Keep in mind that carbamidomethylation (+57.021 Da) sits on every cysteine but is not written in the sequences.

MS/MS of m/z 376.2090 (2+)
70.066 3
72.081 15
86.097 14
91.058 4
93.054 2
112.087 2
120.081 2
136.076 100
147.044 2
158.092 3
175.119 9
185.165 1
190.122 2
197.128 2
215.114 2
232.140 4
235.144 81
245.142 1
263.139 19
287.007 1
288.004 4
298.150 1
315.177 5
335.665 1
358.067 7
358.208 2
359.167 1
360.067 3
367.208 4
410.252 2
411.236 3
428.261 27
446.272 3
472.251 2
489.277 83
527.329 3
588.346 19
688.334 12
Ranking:
1. YVGSGLR, 75%
Observed mass: 750.403 Da
Peak annotations:
70.066 3 ?
72.081 15 immonium V
86.097 14 immonium L/I
91.058 4 ?
93.054 2 ?
112.087 2 immonium R-NH3
120.081 2 ?
136.076 100 immonium Y
147.044 2 ?
158.092 3 y1-NH3
175.119 9 y1
185.165 1 ?
190.122 2 ?
197.128 2 ?
215.114 2 ?
232.140 4 ?
235.144 81 a2
245.142 1 y5²⁺
263.139 19 b2
287.007 1 ?
288.004 4 ?
298.150 1 ?
315.177 5 ?
335.665 1 ?
358.067 7 ?
358.208 2 ?
359.167 1 ?
360.067 3 ?
367.208 4 ?
410.252 2 ?
411.236 3 ?
428.261 27 ?
446.272 3 ?
472.251 2 y5-NH3
489.277 83 y5
527.329 3 ?
588.346 19 y6
688.334 12 ?

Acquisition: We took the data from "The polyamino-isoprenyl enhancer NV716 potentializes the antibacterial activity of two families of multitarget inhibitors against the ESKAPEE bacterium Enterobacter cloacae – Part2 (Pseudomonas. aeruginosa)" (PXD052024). Species sampled: Pseudomonas aeruginosa BWHPSA046. Sample conditions: strain: PAO1; material: total cell lysate; extract: streptavidin enrichment of desthiobiotin-clicked proteins. Peptides were produced with trypsin as the protease. Run on Q Exactive Plus. The peak lists were processed by MaxQuant, which moves fragments of known charge to their 1+ m/z.